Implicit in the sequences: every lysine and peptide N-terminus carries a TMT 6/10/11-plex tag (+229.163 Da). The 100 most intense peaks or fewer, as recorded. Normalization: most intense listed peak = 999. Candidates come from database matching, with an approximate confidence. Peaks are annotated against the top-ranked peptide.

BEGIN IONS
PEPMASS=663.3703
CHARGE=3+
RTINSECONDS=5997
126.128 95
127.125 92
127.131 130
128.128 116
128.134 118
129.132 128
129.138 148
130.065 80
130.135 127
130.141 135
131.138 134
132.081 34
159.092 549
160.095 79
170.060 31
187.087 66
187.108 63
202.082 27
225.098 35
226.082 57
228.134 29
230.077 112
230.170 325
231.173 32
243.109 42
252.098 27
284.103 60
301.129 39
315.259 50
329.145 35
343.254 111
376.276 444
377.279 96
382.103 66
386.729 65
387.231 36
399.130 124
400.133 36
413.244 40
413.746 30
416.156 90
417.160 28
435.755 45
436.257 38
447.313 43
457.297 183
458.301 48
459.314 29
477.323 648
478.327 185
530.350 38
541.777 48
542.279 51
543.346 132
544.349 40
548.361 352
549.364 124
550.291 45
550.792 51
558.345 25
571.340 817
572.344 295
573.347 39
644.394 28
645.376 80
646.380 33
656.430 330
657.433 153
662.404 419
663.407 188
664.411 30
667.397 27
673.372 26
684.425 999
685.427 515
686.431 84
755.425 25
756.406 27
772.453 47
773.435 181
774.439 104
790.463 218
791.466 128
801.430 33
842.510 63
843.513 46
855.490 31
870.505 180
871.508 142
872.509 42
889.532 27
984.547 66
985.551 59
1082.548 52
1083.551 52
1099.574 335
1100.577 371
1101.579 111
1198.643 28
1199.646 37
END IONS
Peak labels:
| m/z | ion |
|---|---|
| 376.276 | y1 +K |
| 477.323 | y2 +T |
| 548.361 | y3 +A |
| 790.463 | y5 +QN |
| 889.532 | y6 +V |
| 343.254 | b1 +L |
| 457.297 | b2 +N |
| 571.340 | b3 +N |
| 684.425 | b4 +L |
| 870.505 | b5 +W |
| 984.547 | b6 +N |
| 1099.574 | b7 +D |
| 1198.643 | b8 +V |
| 459.314 | y2-H2O |
| 530.350 | y3-H2O |
| 644.394 | y4-H2O |
| 645.376 | y4-NH3 |
| 772.453 | y5-H2O |
| 773.435 | y5-NH3 |
| 386.729 | y5-H2O++ |
| 667.397 | b4-NH3 |
| 1082.548 | b7-NH3 |
| 315.259 | a1 |
| 543.346 | a3 |
| 656.430 | a4 |
| 842.510 | a5 |
| 202.082 | int(ND-CO) |
| 228.134 | int(NL) |
| 230.077 | int(ND) |
| 243.109 | int(QN) |
| 301.129 | int(WN) |
| 329.145 | int(NDV) |
| 416.156 | int(WND) |
| 159.092 | imm W |
| 230.170 | intact tag |
| 126.128 | tag reporter |
| 127.125 | tag reporter |
| 127.131 | tag reporter |
| 128.128 | tag reporter |
| 128.134 | tag reporter |
| 129.132 | tag reporter |
| 129.138 | tag reporter |
| 130.135 | tag reporter |
| 130.141 | tag reporter |
| 131.138 | tag reporter |
| 160.095 | imm W 13C |
| 231.173 | intact tag 13C |
| 377.279 | y1 13C |
| 387.231 | y5-H2O++ 13C |
| 417.160 | int(WND) 13C |
| 458.301 | b2 13C |
| 478.327 | y2 13C |
| 544.349 | a3 13C |
| 549.364 | y3 13C |
| 572.344 | b3 13C |
| 573.347 | b3 13C2 |
| 646.380 | y4-NH3 13C |
| 657.433 | a4 13C |
| 685.427 | b4 13C |
| 686.431 | b4 13C2 |
| 774.439 | y5-NH3 13C |
| 791.466 | y5 13C |
| 843.513 | a5 13C |
| 871.508 | b5 13C |
| 872.509 | b5 13C2 |
| 985.551 | b6 13C |
| 1083.551 | b7-NH3 13C |
| 1100.577 | b7 13C |
| 1101.579 | b7 13C2 |
| 1199.646 | b8 13C |
Plausible peptides:
1. LNNLWNDVQNATK | 99%
Modifications: only the fixed ones | Chemical formula: C82[13C]8H144N22[15N]2O26 | Matched intensity: 85% | Source protein: Short stop, isoform H (shot, A1Z9J3)

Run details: The sample comes from Drosophila melanogaster. The sample: run type: fraction series; strain: w1118; material: thorax (skeletal muscle), male; mixed conditions: age 1 week and 8 weeks; fraction: 7. Protease for the digest: trypsin. Fragmentation was carried out by HCD, with Orbitrap Fusion as the instrument.